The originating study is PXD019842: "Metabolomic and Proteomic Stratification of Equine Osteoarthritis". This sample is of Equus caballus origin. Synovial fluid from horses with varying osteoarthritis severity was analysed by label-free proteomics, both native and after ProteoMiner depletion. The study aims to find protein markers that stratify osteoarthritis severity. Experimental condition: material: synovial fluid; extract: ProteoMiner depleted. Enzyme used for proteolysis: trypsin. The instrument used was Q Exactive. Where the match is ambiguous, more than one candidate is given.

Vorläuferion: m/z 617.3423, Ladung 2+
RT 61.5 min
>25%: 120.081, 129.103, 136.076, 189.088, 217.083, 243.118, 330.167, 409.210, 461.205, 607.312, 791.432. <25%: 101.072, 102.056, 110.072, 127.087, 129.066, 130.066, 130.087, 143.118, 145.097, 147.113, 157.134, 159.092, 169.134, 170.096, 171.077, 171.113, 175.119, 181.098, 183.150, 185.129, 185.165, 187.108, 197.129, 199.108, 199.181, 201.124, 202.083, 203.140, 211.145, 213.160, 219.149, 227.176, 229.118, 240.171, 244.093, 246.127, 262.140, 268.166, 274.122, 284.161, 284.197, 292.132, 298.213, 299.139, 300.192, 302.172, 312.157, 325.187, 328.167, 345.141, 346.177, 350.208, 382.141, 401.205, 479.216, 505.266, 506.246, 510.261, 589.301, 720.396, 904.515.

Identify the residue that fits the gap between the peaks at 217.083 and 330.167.
A gap of 113.084 fits leucine or isoleucine (L/I), residue mass 113.084.

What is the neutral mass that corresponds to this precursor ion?
A neutral mass of 1232.670 Da follows from (m/z − 1.00728) × 2.

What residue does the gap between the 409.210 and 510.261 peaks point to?
Peak-to-peak difference 101.051; matches threonine (T), residue mass 101.048.

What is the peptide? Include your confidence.
TDIIALPTFDK
Match confidence: confident

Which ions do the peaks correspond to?
F immonium at 120.081, y_1-H2O at 129.103, y_1-NH3 at 130.087, y_1 at 147.113, a_2 at 189.088, b_2 at 217.083, y_2 at 262.140, int IIA at 298.213, a_3 at 302.172, b_3-H2O at 312.157, int PTF-H2O at 328.167, b_3 at 330.167, int PTF at 346.177, y_3 at 409.210, int PTFD at 461.205, y_4 at 510.261, y_5-H2O at 589.301, y_5 at 607.312, y_6 at 720.396, y_7 at 791.432, y_8 at 904.515

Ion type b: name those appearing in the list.
b2 and b3.

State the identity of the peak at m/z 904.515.
The peak at m/z 904.515 belongs to y_8, i.e. the last 8 residues (IALPTFDK), charge 1+.